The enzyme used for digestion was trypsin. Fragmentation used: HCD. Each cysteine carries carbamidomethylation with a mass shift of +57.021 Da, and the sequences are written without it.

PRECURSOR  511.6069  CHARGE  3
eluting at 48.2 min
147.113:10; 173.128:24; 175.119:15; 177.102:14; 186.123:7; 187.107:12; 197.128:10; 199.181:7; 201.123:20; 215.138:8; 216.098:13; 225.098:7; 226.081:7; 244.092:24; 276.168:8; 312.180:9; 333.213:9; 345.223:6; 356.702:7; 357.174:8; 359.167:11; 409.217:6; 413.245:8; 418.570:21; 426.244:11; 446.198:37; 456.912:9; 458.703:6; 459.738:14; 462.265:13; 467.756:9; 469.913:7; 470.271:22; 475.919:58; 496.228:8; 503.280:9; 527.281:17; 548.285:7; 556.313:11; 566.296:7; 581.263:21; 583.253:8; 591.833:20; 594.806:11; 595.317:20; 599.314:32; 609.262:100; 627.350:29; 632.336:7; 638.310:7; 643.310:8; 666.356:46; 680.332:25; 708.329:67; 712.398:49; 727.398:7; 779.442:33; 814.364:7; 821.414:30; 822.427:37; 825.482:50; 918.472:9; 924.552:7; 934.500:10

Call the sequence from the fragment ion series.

The precursor m/z of 511.6069 at charge 3+ translates to a neutral mass of 1531.799 Da.

Series: y; read from: C-terminus; start: water plus a proton (19.018):
y1 147.113: +128.095 = K
y3 333.213: +186.100 = tentatively S + V, order unknown
y4 470.271: +137.058 = H
y5 599.314: +129.043 = E
y6 712.398: +113.084 = L/I
y7 825.482: +113.084 = L/I
y8 924.552: +99.070 = V
Intact peptide (MH+) less the final y ion: 608.25 = a stretch that the mass alone does not identify

b series | from N-terminus | start H+ (1.007):
b? 359.167: +358.160 = a stretch that the mass alone does not identify
b? 446.198: +87.031 = S
b? 609.262: +163.064 = Y
b? 708.329: +99.067 = V
b? 821.414: +113.085 = L/I
b? 934.500: +113.086 = L/I

Result: <gap 358.160>SYVLLEH<gap 186.100>K, incomplete where a mass is shown. Read L as L or I.

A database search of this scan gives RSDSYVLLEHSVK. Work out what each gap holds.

358.160: RSD, 358.160 by calculation
186.100: SV, 186.100 by calculation
Whole peptide: calculated 1531.799 Da, measured 1531.799.

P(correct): 99%
Peak annotations:
mz,ion
609.26,b5
708.33,b6
825.48,y7
712.40,y6
446.20,b4
599.31,y5
821.41,b7
680.33,a6
470.27,y4
581.26,a5
187.11,int SV
359.17,b3
147.11,y1
934.50,b8
333.21,y3
467.76,b8²⁺
413.25,y7²⁺
924.55,y8
225.10,int HS
356.70,y6²⁺
Probably mixed in: NEIASVAYR [z=2] - y1 175.12, b2 244.09, b3 357.17, y3 409.22, y5 595.32, y6 666.36, y7 779.44